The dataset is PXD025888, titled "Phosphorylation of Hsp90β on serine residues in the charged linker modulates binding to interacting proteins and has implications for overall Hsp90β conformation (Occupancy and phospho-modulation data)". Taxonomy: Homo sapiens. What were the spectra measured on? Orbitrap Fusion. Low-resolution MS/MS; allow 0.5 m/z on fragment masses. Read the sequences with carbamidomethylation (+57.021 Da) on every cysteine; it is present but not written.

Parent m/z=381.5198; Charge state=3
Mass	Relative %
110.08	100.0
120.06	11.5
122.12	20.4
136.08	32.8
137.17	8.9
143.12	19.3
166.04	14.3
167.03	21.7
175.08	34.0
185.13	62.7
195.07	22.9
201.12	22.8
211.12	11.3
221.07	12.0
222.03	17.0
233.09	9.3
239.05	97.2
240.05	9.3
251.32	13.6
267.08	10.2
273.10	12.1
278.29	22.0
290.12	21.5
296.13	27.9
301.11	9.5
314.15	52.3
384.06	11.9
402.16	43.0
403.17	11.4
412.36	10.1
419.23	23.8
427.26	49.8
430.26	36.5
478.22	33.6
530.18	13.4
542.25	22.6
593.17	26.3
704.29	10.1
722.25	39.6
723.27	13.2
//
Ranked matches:
* THYQADIER[Label:13C(6)15N(4)]	confident
Modifications: a heavy SILAC label on R9
Monoisotopic mass: 1141.5392 Da
Precursor mass error: -1.4 ppm
Intensity explained: 55%
Backbone bonds with an ion: 7 of 8
Protein match: Fatty acid CoA ligase Acsl3 (ACSL3, O95573)
Protein positions: 707-715
Protein's organism: Homo sapiens
Peak annotations: y(1) at 185.13; y(2) at 314.15; y(3) at 427.26; y(4) at 542.25; b(2) at 239.05; b(2)^2 at 120.06; b(3) at 402.16; b(4) at 530.18; b(5)^2 at 301.11; y(2)-H2O at 296.13; b(2)-H2O at 221.07; b(3)-H2O at 384.06; a(2) at 211.12; imm. H at 110.08; imm. Y at 136.08; b(3) 13C at 403.17